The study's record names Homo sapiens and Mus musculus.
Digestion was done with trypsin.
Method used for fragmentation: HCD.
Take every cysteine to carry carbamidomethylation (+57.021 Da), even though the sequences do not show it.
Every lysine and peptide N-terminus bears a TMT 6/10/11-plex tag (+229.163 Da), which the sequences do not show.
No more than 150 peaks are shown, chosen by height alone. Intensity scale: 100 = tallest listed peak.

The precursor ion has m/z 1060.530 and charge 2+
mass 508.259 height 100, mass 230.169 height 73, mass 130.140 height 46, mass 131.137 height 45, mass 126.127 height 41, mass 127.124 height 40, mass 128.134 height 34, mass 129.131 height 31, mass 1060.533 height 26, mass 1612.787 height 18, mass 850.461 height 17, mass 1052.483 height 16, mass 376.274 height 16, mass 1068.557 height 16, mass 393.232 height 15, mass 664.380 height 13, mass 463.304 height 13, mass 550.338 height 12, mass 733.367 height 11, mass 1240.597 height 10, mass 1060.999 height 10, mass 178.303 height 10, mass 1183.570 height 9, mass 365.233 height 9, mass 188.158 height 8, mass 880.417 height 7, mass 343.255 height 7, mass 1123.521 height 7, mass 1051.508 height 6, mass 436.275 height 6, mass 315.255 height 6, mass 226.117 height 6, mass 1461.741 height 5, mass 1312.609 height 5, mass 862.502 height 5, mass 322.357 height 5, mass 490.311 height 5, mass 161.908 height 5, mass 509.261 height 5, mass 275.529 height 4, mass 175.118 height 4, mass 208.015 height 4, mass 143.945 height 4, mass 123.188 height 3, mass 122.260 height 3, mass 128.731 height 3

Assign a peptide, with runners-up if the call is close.
YDPQFGDAFWNSSK (confidence 0.99)

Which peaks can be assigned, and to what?
* 508.259 = b2
* 230.169 = cleaved tag
* 130.140 = reporter ion
* 131.137 = reporter ion
* 126.127 = reporter ion
* 127.124 = reporter ion
* 128.134 = reporter ion
* 129.131 = reporter ion
* 1612.787 = y12
* 850.461 = y5
* 1052.483 = b7
* 376.274 = y1
* 1068.557 = y7
* 393.232 = b1
* 664.380 = y4
* 463.304 = y2
* 550.338 = y3
* 733.367 = b4
* 365.233 = a1
* 1123.521 = b8
* 1051.508 = precursor-H2O(2+)
* 226.117 = int(PQ)
* 509.261 = b2 M+1

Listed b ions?
b1, b2, b4, b7 and b8.

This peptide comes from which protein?
Glycerol-3-phosphate acyltransferase 4 (GPAT4, Q86UL3, Homo sapiens), residues 352 to 365 (other genes whose proteins hold it: 1).